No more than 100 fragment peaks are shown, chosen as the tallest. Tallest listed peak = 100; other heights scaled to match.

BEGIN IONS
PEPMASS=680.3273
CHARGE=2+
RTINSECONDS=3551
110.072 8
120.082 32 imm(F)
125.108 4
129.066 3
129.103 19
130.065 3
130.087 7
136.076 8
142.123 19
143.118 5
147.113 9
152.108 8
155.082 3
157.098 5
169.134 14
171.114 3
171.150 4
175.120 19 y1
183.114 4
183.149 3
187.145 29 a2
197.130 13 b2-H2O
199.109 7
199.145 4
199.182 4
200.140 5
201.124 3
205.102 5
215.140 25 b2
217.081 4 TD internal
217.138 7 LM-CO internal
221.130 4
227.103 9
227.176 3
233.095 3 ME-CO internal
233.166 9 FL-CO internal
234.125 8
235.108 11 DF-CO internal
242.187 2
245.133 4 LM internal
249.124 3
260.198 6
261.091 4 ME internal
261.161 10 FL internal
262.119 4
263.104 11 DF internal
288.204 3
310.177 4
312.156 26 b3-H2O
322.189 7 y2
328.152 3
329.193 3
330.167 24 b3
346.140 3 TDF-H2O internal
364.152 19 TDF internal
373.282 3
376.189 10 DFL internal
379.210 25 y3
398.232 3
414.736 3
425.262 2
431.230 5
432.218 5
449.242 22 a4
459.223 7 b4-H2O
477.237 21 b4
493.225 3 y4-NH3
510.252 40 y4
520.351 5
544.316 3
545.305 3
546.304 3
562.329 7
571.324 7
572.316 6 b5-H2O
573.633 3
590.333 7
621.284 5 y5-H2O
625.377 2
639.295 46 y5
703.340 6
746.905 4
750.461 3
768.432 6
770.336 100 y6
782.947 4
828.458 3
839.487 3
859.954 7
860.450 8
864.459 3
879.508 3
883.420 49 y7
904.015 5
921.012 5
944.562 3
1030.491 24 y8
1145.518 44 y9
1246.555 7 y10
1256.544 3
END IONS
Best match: LTDFLMEMGFR (prob. 99%)
PTMs: none; Molecular formula: C61H94N14O17S2; Monoisotopic mass: 1358.6363 Da; Precursor mass error: +2.8 ppm; Protein match: Mediator of RNA polymerase II transcription subunit 18 (MED18, Q9BUE0); Protein's organism: Homo sapiens; Residues whose order the peaks leave open: none

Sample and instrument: Material from Homo sapiens was analysed. Frag. method: HCD.